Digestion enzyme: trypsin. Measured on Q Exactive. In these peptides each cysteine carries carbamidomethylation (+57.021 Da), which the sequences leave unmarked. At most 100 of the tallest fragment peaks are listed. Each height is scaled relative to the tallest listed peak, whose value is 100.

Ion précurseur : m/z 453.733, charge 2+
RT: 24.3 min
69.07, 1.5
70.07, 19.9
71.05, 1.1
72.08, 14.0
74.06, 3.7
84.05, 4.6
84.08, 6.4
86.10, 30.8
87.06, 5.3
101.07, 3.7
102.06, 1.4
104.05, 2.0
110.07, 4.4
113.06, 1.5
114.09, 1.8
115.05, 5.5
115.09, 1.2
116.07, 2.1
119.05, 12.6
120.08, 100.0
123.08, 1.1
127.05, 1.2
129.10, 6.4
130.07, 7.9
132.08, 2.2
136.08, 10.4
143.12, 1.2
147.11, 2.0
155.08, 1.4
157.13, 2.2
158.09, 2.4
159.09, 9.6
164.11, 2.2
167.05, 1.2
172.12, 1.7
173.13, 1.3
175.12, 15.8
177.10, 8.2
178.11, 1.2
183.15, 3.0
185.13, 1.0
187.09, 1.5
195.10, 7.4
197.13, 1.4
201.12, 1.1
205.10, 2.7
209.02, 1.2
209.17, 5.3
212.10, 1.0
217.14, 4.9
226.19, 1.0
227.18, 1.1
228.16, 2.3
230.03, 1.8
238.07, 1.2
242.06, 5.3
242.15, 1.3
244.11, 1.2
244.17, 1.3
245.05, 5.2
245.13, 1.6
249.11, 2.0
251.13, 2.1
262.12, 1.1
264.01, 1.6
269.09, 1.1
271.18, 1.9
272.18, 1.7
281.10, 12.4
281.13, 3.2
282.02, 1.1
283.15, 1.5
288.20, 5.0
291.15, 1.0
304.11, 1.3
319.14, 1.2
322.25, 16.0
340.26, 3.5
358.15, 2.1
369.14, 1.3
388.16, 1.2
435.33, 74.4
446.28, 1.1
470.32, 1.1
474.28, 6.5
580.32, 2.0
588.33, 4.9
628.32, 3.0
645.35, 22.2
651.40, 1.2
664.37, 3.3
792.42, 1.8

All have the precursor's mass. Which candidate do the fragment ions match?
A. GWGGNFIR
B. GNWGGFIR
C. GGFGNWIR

Answer: C
Ion types: b and y; matched: 4 for A, 3 for B and 9 for C.

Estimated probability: 99%
Fragment assignments: 86.10 [imm(L/I)] | 87.06 [a2] | 115.05 [b2] | 120.08 [imm(F)] | 158.09 [y1-NH3] | 159.09 [imm(W)] | 175.12 [y1] | 177.10 [internal GF-CO] | 178.11 [internal GF-CO isotope] | 205.10 [internal GF] | 244.11 [b3-H2O] | 262.12 [b3] | 271.18 [y2-NH3] | 288.20 [y2] | 291.15 [a4] | 319.14 [b4] | 358.15 [internal GNW] | 474.28 [y3] | 588.33 [y4] | 628.32 [y5-NH3] | 645.35 [y5] | 792.42 [y6]